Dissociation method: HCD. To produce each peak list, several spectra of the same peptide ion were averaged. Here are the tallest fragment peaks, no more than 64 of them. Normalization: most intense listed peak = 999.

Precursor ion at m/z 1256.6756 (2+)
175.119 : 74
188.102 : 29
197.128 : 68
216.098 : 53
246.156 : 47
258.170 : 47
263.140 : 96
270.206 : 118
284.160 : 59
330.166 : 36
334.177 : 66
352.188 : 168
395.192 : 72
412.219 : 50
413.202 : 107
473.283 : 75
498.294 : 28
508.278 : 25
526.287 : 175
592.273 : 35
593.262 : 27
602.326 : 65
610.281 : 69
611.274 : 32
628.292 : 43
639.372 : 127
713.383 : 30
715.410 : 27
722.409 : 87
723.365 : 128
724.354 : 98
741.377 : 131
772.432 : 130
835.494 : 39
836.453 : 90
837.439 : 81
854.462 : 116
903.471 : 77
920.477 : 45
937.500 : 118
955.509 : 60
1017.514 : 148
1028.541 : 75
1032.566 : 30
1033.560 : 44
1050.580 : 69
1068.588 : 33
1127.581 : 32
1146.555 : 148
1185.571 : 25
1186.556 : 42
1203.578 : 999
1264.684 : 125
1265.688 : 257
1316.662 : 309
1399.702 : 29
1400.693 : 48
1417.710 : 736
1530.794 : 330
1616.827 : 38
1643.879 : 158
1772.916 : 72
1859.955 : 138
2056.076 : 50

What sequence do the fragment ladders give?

The precursor ion (m/z 1256.6756, charge 2+) has a neutral mass of 2511.337 Da.

y fragments, read from the C-terminus, starting with one water and one proton (19.018):
y1 175.119: +156.101 = R
y2 246.156: +71.037 = A
y4 473.283: +227.127 = a gap consistent with A + R, or L/I + N, or Q + V
y5 602.326: +129.043 = E
y6 715.410: +113.084 = L/I
y7 772.432: +57.022 = G
y8 903.471: +131.039 = M
y9 1017.514: +114.043 = N
y10 1146.555: +129.041 = E
y11 1203.578: +57.023 = G
y12 1316.662: +113.084 = L/I
y13 1417.710: +101.048 = T
y14 1530.794: +113.084 = L/I
y15 1643.879: +113.085 = L/I
y16 1772.916: +129.037 = E
y17 1859.955: +87.039 = S
y19 2056.076: +196.121 = a gap consistent with P + V
Remaining mass between the last y ion and MH+: 456.27 = an unassigned stretch

Combined: [456.27 Da][196.121 Da]SELLTLGENMGLE[227.127 Da]AR. These steps give only the mass of each gap. L stands for leucine or isoleucine, which have the same mass.

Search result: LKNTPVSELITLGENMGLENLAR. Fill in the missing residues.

- LKNT: calculated 456.270, observed 456.27
- PV: calculated 196.121, observed 196.121
- NL: calculated 227.127, observed 227.127
Calculated mass 2511.337 Da; observed 2511.337 Da.

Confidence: 99%
Marked peaks:
175.119,y1
188.102,internal NT-CO
197.128,internal PV
216.098,internal NT
246.156,y2
284.160,internal PVS
330.166,internal SEL
412.219,internal NTPV
413.202,internal PVSE
473.283,y4
526.287,internal PVSEL
602.326,y5
639.372,internal PVSELI
715.410,y6
772.432,y7
903.471,y8
1017.514,y9
1028.541,y19^2+
1127.581,y21-NH3^2+
1146.555,y10
1185.571,y11-H2O
1186.556,y11-NH3
1203.578,y11
1316.662,y12
1399.702,y13-H2O
1400.693,y13-NH3
1417.710,y13
1530.794,y14
1643.879,y15
1772.916,y16
1859.955,y17
2056.076,y19